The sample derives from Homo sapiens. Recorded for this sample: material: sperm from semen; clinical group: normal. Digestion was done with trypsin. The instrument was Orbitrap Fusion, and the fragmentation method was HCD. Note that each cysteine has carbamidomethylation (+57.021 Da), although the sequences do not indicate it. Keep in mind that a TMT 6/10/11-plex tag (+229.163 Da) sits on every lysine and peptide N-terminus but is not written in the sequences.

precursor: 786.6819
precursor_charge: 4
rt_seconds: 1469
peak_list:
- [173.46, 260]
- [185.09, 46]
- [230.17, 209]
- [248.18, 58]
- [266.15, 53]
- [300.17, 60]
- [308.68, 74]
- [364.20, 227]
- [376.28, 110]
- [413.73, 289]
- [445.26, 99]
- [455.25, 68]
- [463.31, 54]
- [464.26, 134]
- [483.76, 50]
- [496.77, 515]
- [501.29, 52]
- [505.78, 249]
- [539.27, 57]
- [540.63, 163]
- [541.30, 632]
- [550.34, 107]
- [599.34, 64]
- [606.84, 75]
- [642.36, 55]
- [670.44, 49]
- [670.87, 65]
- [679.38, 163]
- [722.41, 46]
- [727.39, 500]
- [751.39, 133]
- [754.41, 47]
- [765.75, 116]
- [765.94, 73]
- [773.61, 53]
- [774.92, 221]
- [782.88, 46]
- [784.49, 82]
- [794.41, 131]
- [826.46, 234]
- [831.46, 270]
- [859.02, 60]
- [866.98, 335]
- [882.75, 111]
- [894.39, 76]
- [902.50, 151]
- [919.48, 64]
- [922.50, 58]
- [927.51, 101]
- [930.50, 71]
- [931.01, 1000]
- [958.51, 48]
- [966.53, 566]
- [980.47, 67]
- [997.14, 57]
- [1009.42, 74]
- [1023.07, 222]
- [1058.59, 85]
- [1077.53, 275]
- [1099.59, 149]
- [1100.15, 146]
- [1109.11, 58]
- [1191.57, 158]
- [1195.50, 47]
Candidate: SAGPGQVTTALAGAAIKNPGEN(deam)ESSK
Probability: 0.99
Formula: C126[13C]12H230N33[15N]3O46
Error: -3.0 ppm
Matched intensity: 55%
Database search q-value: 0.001
Residues the ladder does not order: S1-G3, P4-G5, G20-E21
Assignments:
* 931.01 = y14^2
* 966.53 = y15^2
* 727.39 = b6
* 866.98 = y12^2
* 1077.53 = y8
* 831.46 = y11^2
* 826.46 = b7
* 1023.07 = y16^2
* 774.92 = y10^2
* 230.17 = intact tag
* 679.38 = y4
* 1191.57 = y9
* 902.50 = y13^2
* 1099.59 = b10
* 794.41 = y5
* 376.28 = y1
* 550.34 = y3
* 927.51 = b8
* 445.26 = b3
* 1058.59 = y17^2
* 980.47 = y7
* 599.34 = b5
* 922.50 = y14-NH3^2
* 1109.11 = y18^2
* 539.27 = y8^2
* 463.31 = y2